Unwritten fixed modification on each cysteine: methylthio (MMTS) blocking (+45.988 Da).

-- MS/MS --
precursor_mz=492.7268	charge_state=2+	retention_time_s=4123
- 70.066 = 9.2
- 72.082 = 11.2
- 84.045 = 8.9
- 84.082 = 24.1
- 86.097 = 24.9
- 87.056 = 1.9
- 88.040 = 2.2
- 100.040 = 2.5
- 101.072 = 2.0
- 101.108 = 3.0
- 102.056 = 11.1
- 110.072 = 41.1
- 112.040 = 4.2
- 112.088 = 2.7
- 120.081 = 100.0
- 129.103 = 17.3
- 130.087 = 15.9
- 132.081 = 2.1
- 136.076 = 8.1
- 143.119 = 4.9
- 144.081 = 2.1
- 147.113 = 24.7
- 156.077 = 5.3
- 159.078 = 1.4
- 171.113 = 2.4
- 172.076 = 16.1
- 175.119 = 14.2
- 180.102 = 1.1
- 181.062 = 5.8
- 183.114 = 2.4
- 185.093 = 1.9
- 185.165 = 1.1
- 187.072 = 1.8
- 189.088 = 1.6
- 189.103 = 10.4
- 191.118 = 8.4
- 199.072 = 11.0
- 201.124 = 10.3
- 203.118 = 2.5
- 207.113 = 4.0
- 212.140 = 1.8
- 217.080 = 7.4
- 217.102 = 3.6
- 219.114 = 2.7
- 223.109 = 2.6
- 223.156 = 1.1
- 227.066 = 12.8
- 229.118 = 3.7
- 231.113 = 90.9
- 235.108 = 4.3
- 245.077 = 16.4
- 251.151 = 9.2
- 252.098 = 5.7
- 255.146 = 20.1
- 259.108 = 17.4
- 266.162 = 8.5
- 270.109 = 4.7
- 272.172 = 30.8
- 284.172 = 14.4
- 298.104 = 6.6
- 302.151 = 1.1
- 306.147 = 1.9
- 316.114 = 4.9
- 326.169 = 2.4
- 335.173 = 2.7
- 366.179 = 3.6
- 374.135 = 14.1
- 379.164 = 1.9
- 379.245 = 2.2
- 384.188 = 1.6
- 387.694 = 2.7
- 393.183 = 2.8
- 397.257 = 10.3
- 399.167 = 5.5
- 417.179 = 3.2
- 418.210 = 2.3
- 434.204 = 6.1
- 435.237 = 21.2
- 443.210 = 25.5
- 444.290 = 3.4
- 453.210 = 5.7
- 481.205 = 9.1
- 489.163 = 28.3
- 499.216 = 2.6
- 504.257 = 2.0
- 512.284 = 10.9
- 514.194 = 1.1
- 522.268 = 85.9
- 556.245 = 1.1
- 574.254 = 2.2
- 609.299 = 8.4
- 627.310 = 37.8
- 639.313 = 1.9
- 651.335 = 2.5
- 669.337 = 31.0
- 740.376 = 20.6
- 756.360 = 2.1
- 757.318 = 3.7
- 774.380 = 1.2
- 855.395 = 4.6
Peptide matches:
* EDAFSYPR, probability 0.99
Mods: none; Theoretical neutral mass: 983.4349 Da; Share of listed intensity explained: 40%; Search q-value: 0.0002; Species: Saccharomyces cerevisiae; Precursor neutral mass: 983.439 Da
Ions assigned: y1 = 175.12; y2 = 272.17; y3 = 435.24; y4 = 522.27; y5 = 669.34; y5++ = 335.17; y6 = 740.38; y7 = 855.40; b2 = 245.08; b3 = 316.11; y2-NH3 = 255.15; y3-NH3 = 418.21; y4-H2O = 504.26; y5-H2O++ = 326.17; b2-H2O = 227.07; b3-H2O = 298.10; a1 = 102.06; a2 = 217.08; AFS internal = 306.15; imm. P = 70.07; imm. E-H2O = 84.05; imm. D = 88.04; imm. R-NH3 = 112.09; imm. F = 120.08; imm. Y = 136.08

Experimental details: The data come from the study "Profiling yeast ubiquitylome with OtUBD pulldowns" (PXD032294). Taxon: Saccharomyces cerevisiae. Experimental condition: material: whole cell lysate, affinity pulldown eluate; medium: YPD; time: mid-exponential phase. The protease here was trypsin. Acquisition was done on Q Exactive.